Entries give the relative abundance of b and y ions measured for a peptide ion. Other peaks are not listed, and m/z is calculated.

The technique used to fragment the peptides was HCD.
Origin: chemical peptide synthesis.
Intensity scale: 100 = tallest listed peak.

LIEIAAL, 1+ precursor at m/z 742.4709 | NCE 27
- 132.102 = 2.0 [y1]
- 203.139 = 6.0 [y2]
- 227.175 = 20.0 [b2]
- 274.176 = 5.0 [y3]
- 356.218 = 91.0 [b3]
- 387.260 = 18.0 [y4]
- 469.302 = 57.0 [b4]
- 516.303 = 12.0 [y5]
- 540.339 = 88.0 [b5]
- 611.376 = 100.0 [b6]
- 629.387 = 3.0 [y6]

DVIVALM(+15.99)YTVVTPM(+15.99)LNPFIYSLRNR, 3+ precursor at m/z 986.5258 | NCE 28
- 175.119 = 16.1 [y1]
- 215.103 = 51.6 [b2]
- 328.187 = 80.7 [b3]
- 427.255 = 41.9 [b4]
- 498.292 = 61.3 [b5]
- 611.376 = 25.8 [b6]
- 758.412 = 19.4 [b7]
- 818.935 = 41.9 [y13++]
- 869.459 = 48.4 [y14++]
- 918.993 = 100.0 [y15++]
- 968.527 = 83.9 [y16++]
- 1019.051 = 61.3 [y17++]
- 1068.595 = 38.7 [y8]
- 1100.583 = 90.3 [y18++]
- 1230.643 = 48.4 [y20++]
- 1266.161 = 77.4 [y21++]
- 1315.695 = 22.6 [y22++]

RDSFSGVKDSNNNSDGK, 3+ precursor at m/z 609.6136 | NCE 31
- 147.113 = 10.6 [y1]
- 204.134 = 63.6 [y2]
- 272.135 = 4.5 [b2]
- 319.161 = 9.1 [y3]
- 359.167 = 4.5 [b3]
- 406.193 = 13.6 [y4]
- 496.743 = 37.9 [b9++]
- 506.236 = 12.1 [b4]
- 520.236 = 9.1 [y5]
- 539.742 = 30.3 [y10++]
- 540.259 = 22.7 [b10++]
- 589.276 = 3.0 [y11++]
- 593.268 = 12.1 [b5]
- 597.281 = 7.6 [b11++]
- 634.279 = 13.6 [y6]
- 650.289 = 68.2 [b6]
- 654.302 = 7.6 [b12++]
- 711.324 = 7.6 [b13++]
- 748.322 = 12.1 [y7]
- 749.358 = 100.0 [b7]
- 754.840 = 4.5 [b14++]
- 778.353 = 3.0 [y15++]
- 812.353 = 43.9 [b15++]
- 835.354 = 30.3 [y8]
- 840.864 = 4.5 [b16++]
- 877.453 = 10.6 [b8]
- 950.381 = 56.1 [y9]
- 1078.476 = 15.1 [y10]
- 1234.566 = 1.5 [y12]

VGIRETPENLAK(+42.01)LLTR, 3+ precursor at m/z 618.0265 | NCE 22
- 175.119 = 10.0 [y1]
- 276.167 = 44.0 [y2]
- 336.724 = 17.0 [y5++]
- 372.242 = 22.0 [y6++]
- 377.216 = 2.0 [b7++]
- 389.251 = 32.0 [y3]
- 428.784 = 15.0 [y7++]
- 441.738 = 14.0 [b8++]
- 485.806 = 14.0 [y8++]
- 498.759 = 82.0 [b9++]
- 502.335 = 49.0 [y4]
- 555.301 = 84.0 [b10++]
- 590.820 = 34.0 [b11++]
- 598.854 = 16.0 [y10++]
- 656.373 = 18.0 [b6]
- 672.440 = 77.0 [y5]
- 675.872 = 63.0 [b12++]
- 732.414 = 45.0 [b13++]
- 743.477 = 100.0 [y6]
- 788.956 = 20.0 [b14++]
- 839.480 = 8.0 [b15++]
- 848.491 = 3.0 [y14++]
- 856.561 = 13.0 [y7]
- 877.002 = 6.0 [y15++]
- 882.468 = 16.0 [b8]
- 970.604 = 9.0 [y8]
- 996.511 = 29.0 [b9]
- 1099.647 = 2.0 [y9]
- 1109.595 = 11.0 [b10]
- 1180.632 = 11.0 [b11]

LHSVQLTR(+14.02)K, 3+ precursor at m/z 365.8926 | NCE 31
- 147.113 = 7.0 [y1]
- 209.642 = 4.0 [y3++]
- 251.150 = 78.0 [b2]
- 266.184 = 6.0 [y4++]
- 317.230 = 15.0 [y2]
- 330.214 = 7.0 [y5++]
- 338.182 = 32.0 [b3]
- 379.748 = 4.0 [y6++]
- 418.277 = 100.0 [y3]
- 423.264 = 14.0 [y7++]
- 437.251 = 13.0 [b4]
- 491.793 = 19.0 [y8++]
- 531.361 = 86.0 [y4]
- 565.309 = 9.0 [b5]
- 659.420 = 57.0 [y5]
- 758.488 = 15.0 [y6]
- 845.520 = 24.0 [y7]

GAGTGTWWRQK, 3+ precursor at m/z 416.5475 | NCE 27
- 129.066 = 22.0 [b2]
- 147.113 = 5.0 [y1]
- 186.087 = 2.0 [b3]
- 275.171 = 2.0 [y2]
- 402.219 = 8.0 [y5++]
- 431.272 = 8.0 [y3]
- 452.743 = 6.0 [y6++]
- 481.254 = 26.0 [y7++]
- 531.778 = 13.0 [y8++]
- 560.288 = 100.0 [y9++]
- 595.807 = 2.0 [y10++]
- 617.352 = 22.0 [y4]
- 803.431 = 16.0 [y5]
- 904.479 = 3.0 [y6]
- 961.500 = 7.0 [y7]